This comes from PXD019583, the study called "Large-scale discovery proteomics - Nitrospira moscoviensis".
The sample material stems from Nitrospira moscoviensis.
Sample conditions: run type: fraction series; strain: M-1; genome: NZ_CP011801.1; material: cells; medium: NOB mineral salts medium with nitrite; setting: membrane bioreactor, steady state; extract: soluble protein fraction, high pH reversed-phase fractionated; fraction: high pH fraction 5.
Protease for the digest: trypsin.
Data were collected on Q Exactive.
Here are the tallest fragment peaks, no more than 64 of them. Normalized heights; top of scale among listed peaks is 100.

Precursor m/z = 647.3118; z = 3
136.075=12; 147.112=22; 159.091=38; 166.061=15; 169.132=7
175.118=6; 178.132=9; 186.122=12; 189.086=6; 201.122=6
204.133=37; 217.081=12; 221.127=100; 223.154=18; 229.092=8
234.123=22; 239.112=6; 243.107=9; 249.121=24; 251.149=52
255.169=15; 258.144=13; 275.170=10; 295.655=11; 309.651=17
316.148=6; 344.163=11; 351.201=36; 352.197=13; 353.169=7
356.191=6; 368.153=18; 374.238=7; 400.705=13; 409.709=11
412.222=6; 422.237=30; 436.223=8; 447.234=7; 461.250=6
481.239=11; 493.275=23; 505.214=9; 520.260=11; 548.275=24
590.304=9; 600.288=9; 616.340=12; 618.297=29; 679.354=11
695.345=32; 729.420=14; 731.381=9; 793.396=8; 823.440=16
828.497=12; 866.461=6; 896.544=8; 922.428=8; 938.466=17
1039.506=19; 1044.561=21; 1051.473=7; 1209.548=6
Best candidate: LHTEHLSAEENWAAFGK (prob. 0.99)
Mods: none
Precursor error: -4.6 ppm
Intensity explained: 47%
Bond coverage: 14 of 16
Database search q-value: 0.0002
Taxon: Nitrospira moscoviensis
Neutral mass: 1938.914 Da
Order not fixed by the main ion series: L1-H2
Fragment assignments:
136.075=12 "?"; 147.112=22 "y1"; 159.091=38 "immonium W"; 166.061=15 "?"; 169.132=7 "?"
175.118=6 "?"; 178.132=9 "?"; 186.122=12 "y2-H2O"; 189.086=6 "?"; 201.122=6 "internal LS"
204.133=37 "y2"; 217.081=12 "?"; 221.127=100 "?"; 223.154=18 "a2"; 229.092=8 "?"
234.123=22 "?"; 239.112=6 "internal HT"; 243.107=9 "?"; 249.121=24 "?"; 251.149=52 "b2"
255.169=15 "?"; 258.144=13 "?"; 275.170=10 "?"; 295.655=11 "?"; 309.651=17 "b5²⁺"
316.148=6 "?"; 344.163=11 "?"; 351.201=36 "y3"; 352.197=13 "b3"; 353.169=7 "?"
356.191=6 "?"; 368.153=18 "internal HTE"; 374.238=7 "?"; 400.705=13 "b7-H2O²⁺"; 409.709=11 "b7²⁺"
412.222=6 "?"; 422.237=30 "y4"; 436.223=8 "b8-H2O²⁺"; 447.234=7 "?"; 461.250=6 "?"
481.239=11 "b4"; 493.275=23 "y5"; 505.214=9 "internal HTEH"; 520.260=11 "?"; 548.275=24 "?"
590.304=9 "a5"; 600.288=9 "b5-H2O"; 616.340=12 "?"; 618.297=29 "b5"; 679.354=11 "y6"
695.345=32 "?"; 729.420=14 "?"; 731.381=9 "b6"; 793.396=8 "y7"; 823.440=16 "?"
828.497=12 "?"; 866.461=6 "?"; 896.544=8 "?"; 922.428=8 "?"; 938.466=17 "?"
1039.506=19 "?"; 1044.561=21 "?"; 1051.473=7 "y9"; 1209.548=6 "y11"
Another precursor seems to contribute: TFSEVLNQVQK [z=2] - 249.121 [b2]; 275.170 [y2]; 374.238 [y3]; 616.340 [y5]; 729.420 [y6]; 1044.561 [y9]